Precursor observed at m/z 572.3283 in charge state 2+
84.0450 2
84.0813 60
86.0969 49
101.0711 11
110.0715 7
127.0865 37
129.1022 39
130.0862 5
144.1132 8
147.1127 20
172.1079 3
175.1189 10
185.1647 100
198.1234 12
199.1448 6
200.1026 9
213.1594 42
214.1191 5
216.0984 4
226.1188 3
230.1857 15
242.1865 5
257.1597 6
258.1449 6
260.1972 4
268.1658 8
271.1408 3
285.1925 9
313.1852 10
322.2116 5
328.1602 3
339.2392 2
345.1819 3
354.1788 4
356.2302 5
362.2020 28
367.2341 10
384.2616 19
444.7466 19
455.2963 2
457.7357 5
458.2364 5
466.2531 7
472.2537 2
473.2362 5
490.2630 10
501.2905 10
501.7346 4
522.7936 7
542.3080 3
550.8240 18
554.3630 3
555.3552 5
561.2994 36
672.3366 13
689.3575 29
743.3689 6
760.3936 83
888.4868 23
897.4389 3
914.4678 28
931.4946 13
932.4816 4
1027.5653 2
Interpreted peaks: 147.1127 [y1 +K] | 362.2020 [y3 +SQ] | 490.2630 [y4 +Q] | 561.2994 [y5 +A] | 689.3575 [y6 +Q] | 345.1819 [y6++] | 760.3936 [y7 +A] | 888.4868 [y8 +K] | 444.7466 [y8++] | 501.2905 [y9++ +L] | 384.2616 [b3 +[+43.0058]-VLK] | 455.2963 [b4 +A] | 129.1022 [y1-H2O] | 130.0862 [y1-NH3] | 257.1597 [y2-H2O] | 258.1449 [y2-NH3] | 472.2537 [y4-H2O] | 473.2362 [y4-NH3] | 672.3366 [y6-NH3] | 743.3689 [y7-NH3] | 367.2341 [b3-NH3] | 172.1079 [internal AQ-CO] | 200.1026 [internal AQ] | 216.0984 [internal QS] | 242.1865 [internal LK] | 271.1408 [internal AQA] | 328.1602 [internal QAQ] | 84.0450 [Q-NH3 immonium] | 84.0813 [K-NH3 immonium] | 86.0969 [L/I immonium] | 101.0711 [Q immonium]
Proposed sequence: [+43.0058]-VLKAQAQSQK
Conf.: probable, 90%
Other possibilities: VLK[+43.0058]AQAQSQK (unlikely, 10%)
Precursor error: +1.1 ppm
Intensity explained: 57%
Bond coverage: 8 of 9
From protein: Large ribosomal subunit protein eL34 (RPL34, P49207)
Measured neutral mass: 1142.642 Da
Stretches of unproven order: S8-Q9

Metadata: Organism of origin: Homo sapiens. Experimental condition: strain: LoVo. Digest: trypsin. The method of fragmentation was HCD.